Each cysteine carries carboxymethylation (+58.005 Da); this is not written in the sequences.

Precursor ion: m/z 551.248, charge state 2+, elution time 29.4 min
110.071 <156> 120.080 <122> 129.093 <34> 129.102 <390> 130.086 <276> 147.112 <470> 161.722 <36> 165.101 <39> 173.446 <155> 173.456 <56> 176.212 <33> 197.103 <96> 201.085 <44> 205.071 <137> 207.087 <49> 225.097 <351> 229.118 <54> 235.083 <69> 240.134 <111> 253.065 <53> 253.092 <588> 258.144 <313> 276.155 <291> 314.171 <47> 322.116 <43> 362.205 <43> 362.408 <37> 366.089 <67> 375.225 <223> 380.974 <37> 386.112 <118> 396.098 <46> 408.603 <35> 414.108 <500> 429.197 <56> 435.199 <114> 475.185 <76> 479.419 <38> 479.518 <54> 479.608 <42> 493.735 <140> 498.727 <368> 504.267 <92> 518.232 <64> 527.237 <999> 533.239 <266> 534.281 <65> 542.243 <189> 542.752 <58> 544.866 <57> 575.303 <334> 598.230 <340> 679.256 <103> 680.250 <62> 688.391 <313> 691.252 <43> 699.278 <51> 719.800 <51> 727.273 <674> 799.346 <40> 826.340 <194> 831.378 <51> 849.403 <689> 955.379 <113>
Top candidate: S[Formyl]HCIAEVEK (55%); or [Formyl]-SHCIAEVEK (35%)
Protein's organism: Bos taurus
Neutral mass: 1100.481 Da
Identified fragments for the first candidate: y1 at 147.112, y2 at 276.155, y3 at 375.225, y4 at 504.267, y5 at 575.303, y6 at 688.391, y7 at 849.403, y8++ at 493.735, b2 at 253.092, b3 at 414.108, b5 at 598.230, b6 at 727.273, b7 at 826.340, b8 at 955.379, y1-H2O at 129.102, y1-NH3 at 130.086, y2-H2O at 258.144, b2-H2O at 235.083, b3-H2O at 396.098, a2 at 225.097, a3 at 386.112, a6 at 699.278, parent-H2O++ at 542.243, internal AE at 201.085, internal EV at 229.118, internal IAE at 314.171, internal AEVE at 429.197, internal CIAE at 475.185, imm H at 110.071

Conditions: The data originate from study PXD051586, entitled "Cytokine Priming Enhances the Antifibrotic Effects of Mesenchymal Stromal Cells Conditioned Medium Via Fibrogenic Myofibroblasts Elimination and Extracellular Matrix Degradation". The biological material was derived from Homo sapiens. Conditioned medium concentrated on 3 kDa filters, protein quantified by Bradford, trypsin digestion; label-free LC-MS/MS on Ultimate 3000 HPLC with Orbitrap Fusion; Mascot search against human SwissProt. Experimental condition: strain: adipose-derived mesenchymal stromal cells; material: conditioned medium; treatment: none (resting); extract: proteins retained on 3 kDa filter. Digest: trypsin. Instrument for these spectra: Orbitrap Fusion.